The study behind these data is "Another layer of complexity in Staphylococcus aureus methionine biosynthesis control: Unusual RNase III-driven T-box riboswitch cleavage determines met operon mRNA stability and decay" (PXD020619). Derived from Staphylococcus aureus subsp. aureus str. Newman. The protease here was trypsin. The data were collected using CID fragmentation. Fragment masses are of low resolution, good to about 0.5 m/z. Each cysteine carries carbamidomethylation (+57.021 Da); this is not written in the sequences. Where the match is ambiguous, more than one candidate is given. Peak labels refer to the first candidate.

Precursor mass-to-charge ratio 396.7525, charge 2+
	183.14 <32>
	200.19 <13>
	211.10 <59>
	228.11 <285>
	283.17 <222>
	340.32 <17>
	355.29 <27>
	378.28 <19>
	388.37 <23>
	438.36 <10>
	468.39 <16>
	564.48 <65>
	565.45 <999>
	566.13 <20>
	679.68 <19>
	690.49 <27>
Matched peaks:
565.45	y5
228.11	b2
283.17	y5^2
211.10	b2-NH3
355.29	y3
200.19	a2
438.36	b4
Shortlist:
  INPIGLR(+10) (high, 99%)
Molecular formula: C29[13C]6H63N7[15N]4O9
Bond coverage: 2 of 6
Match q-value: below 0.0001
From protein: Small ribosomal subunit protein uS3 (rpsC, A6QJ86)
Residues: 5-11
Organism: Staphylococcus aureus
Observed mass: 791.490 Da